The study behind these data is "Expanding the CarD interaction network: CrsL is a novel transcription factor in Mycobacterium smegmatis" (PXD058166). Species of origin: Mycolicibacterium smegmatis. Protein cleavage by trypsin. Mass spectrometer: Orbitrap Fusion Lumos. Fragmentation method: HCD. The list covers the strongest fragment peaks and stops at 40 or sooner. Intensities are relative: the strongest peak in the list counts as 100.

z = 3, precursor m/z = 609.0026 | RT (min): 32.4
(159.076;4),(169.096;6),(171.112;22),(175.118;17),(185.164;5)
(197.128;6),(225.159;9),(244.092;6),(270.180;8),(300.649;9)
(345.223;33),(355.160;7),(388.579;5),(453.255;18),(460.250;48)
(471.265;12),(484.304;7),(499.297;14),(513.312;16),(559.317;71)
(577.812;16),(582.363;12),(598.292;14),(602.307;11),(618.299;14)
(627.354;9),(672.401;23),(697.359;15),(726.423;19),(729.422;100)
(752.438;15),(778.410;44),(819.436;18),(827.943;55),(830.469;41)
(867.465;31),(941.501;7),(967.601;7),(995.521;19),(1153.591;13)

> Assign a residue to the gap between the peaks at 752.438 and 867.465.
For a gap of 115.027, the match is aspartate (D), with residue mass 115.027.

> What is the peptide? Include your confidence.
GLVSRPAADQTGLVDAVR 99%

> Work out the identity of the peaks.
- y1 +R, 175.118
- y3 +AV, 345.223
- y4 +D, 460.250
- y5 +V, 559.317
- y6 +L, 672.401
- y7 +G, 729.422
- y8 +T, 830.469
- y15 2+, 778.410
- y16 2+ +V, 827.943
- b2 +GL, 171.112
- b3 +V, 270.180
- b5 +SR, 513.312
- b8 +PAA, 752.438
- b9 +D, 867.465
- b10 +Q, 995.521
- b12 +TG, 1153.591
- y9-NH3, 941.501
- y16-NH3 2+, 819.436
- internal TG, 159.076
- internal PA, 169.096
- internal DQ, 244.092
- internal PAAD, 355.160